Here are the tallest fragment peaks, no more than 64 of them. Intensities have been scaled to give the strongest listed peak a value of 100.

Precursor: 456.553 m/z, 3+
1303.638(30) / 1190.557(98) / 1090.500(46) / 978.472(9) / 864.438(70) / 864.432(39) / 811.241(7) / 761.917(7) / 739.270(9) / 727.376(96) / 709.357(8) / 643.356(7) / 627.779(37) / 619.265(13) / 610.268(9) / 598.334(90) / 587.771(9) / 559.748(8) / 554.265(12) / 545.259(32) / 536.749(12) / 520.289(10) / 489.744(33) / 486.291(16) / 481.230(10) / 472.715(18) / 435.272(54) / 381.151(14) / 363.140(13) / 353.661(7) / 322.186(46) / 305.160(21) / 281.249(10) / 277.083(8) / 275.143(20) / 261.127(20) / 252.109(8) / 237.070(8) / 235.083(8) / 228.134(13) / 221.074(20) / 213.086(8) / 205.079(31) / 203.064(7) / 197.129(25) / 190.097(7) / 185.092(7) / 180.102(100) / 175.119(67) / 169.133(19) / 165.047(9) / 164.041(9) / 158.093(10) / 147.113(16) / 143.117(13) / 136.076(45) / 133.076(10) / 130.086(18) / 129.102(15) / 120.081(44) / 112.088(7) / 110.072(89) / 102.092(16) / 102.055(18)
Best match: LM[Oxidation]ENHEYLFR - secure
Formula: C61H90N16O18S | Monoisotopic mass: 1366.6340 Da | Backbone bonds with an ion: 9 of 9 | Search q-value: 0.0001 | Residues whose order the peaks leave open: none
Identified fragments: 102.055 = imm. E, 110.072 = imm. H, 112.088 = imm. R-NH3, 120.081 = imm. F, 136.076 = imm. Y, 158.093 = y1-NH3, 175.119 = y1, 197.129 = b2-CH4SO, 252.109 = internal NH, 261.127 = b2, 277.083 = internal M[Oxidation]E, 305.160 = y2-NH3, 322.186 = y2, 363.140 = internal ENH-H2O, 381.151 = internal ENH, 435.272 = y3, 481.230 = y7-NH3++, 489.744 = y7++, 545.259 = y8-H2O++, 554.265 = y8++, 598.334 = y4, 619.265 = y9-NH3++, 627.779 = y9++, 709.357 = y5-H2O, 727.376 = y5, 864.438 = y6, 978.472 = y7, 1090.500 = y8-NH3, 1190.557 = y9-CH4SO

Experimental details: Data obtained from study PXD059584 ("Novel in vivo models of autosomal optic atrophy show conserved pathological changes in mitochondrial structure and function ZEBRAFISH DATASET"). Sample source (organism): Danio rerio. Sample details: material: larval heads. The proteins had been digested by trypsin. MS used: Q Exactive. Peaks come from MaxQuant's processed lists, in which most multiply charged fragments are given as 1+.